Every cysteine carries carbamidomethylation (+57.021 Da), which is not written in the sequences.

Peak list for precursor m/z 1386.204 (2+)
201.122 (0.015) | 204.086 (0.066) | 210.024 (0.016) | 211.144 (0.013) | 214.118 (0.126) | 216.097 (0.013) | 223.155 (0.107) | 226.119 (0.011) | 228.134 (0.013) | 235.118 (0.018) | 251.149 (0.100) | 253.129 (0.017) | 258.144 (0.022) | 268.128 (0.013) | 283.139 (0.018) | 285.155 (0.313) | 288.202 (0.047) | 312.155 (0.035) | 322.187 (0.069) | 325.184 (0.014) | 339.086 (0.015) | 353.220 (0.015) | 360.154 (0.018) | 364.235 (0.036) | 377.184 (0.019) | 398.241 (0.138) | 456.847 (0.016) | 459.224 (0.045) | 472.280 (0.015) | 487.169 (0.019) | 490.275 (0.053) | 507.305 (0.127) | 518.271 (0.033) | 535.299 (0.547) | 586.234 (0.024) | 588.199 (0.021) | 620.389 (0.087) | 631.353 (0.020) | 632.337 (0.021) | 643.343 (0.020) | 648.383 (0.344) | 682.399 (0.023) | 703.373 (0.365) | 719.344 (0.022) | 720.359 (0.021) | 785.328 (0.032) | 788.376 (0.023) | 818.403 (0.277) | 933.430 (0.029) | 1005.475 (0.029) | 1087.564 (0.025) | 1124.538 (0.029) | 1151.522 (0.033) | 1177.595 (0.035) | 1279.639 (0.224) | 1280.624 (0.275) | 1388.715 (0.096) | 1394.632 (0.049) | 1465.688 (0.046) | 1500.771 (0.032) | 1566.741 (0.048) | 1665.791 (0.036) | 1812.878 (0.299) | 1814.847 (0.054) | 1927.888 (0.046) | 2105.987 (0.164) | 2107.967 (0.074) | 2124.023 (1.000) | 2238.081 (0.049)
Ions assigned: [(201.122, "int VT"), (211.144, "int LP"), (214.118, "b2"), (216.097, "int NT"), (223.155, "int IH-28"), (251.149, "int IH"), (268.128, "b3-17"), (285.155, "b3"), (288.202, "y2"), (312.155, "int PVD"), (322.187, "int AIH"), (364.235, "int IHL"), (398.241, "b4"), (459.224, "int PVDF"), (507.305, "a5"), (518.271, "b5-17"), (535.299, "b5"), (620.389, "a6"), (631.353, "b6-17"), (632.337, "y5"), (648.383, "b6"), (703.373, "y6"), (818.403, "y7"), (933.430, "y8"), (1005.475, "y18-17^2"), (1151.522, "y10"), (1279.639, "y11"), (1394.632, "y12"), (1465.688, "y13"), (1566.741, "y14"), (1665.791, "y15"), (1812.878, "y16"), (1927.888, "y17"), (2105.987, "y19-18"), (2124.023, "y19")]
Interpretation: NVAIHLPVDFVTADKFADDANTEIR
Certainty: 99%
Theoretical neutral mass: 2770.3926 Da; Explained intensity: 80%; Backbone bonds with an ion: 18 of 24; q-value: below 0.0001; Stretches of unproven order: N1-V2, P7-V8, F16-A17, N21-E23, I24-R25

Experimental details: In terms of species, the sample is from Schistosoma mansoni. Conditions of this sample: material: male posterior third (back end); time: adult, 45 days after mouse infection; sex: male. The digestion used trypsin.